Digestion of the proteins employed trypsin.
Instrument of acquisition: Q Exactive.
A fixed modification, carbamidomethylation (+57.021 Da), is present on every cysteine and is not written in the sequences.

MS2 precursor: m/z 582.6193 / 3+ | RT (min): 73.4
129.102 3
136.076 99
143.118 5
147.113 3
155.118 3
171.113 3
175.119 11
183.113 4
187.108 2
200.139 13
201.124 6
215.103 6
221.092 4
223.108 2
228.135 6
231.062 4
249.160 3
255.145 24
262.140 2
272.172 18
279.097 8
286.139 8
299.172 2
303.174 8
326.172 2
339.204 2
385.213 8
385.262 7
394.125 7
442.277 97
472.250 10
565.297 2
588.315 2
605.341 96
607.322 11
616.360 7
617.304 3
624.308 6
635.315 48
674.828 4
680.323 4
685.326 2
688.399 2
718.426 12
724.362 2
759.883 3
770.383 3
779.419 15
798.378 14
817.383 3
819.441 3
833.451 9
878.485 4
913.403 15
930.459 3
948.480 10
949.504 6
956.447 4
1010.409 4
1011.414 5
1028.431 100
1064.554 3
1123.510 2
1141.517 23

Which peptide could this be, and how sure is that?
* RLDSYYDDLYGLPR | very strong

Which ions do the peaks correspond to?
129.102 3 n/a
136.076 99 imm(Y)
143.118 5 GL-CO internal
147.113 3 n/a
155.118 3 n/a
171.113 3 GL internal
175.119 11 y1
183.113 4 n/a
187.108 2 n/a
200.139 13 n/a
201.124 6 n/a
215.103 6 n/a
221.092 4 YG internal
223.108 2 n/a
228.135 6 n/a
231.062 4 DD internal
249.160 3 n/a
255.145 24 y2-NH3
262.140 2 n/a
272.172 18 y2
279.097 8 YD internal
286.139 8 n/a
299.172 2 n/a
303.174 8 y5++
326.172 2 n/a
339.204 2 n/a
385.213 8 n/a
385.262 7 n/a
394.125 7 YDD internal
442.277 97 y4
472.250 10 b4
565.297 2 n/a
588.315 2 y5-NH3
605.341 96 y5
607.322 11 a5
616.360 7 n/a
617.304 3 b5-H2O
624.308 6 n/a
635.315 48 b5
674.828 4 n/a
680.323 4 n/a
685.326 2 n/a
688.399 2 n/a
718.426 12 y6
724.362 2 n/a
759.883 3 n/a
770.383 3 a6
779.419 15 n/a
798.378 14 b6
817.383 3 n/a
819.441 3 n/a
833.451 9 y7
878.485 4 n/a
913.403 15 b7
930.459 3 y8-H2O
948.480 10 y8
949.504 6 n/a
956.447 4 n/a
1010.409 4 n/a
1011.414 5 b8-NH3
1028.431 100 b8
1064.554 3 n/a
1123.510 2 b9-H2O
1141.517 23 b9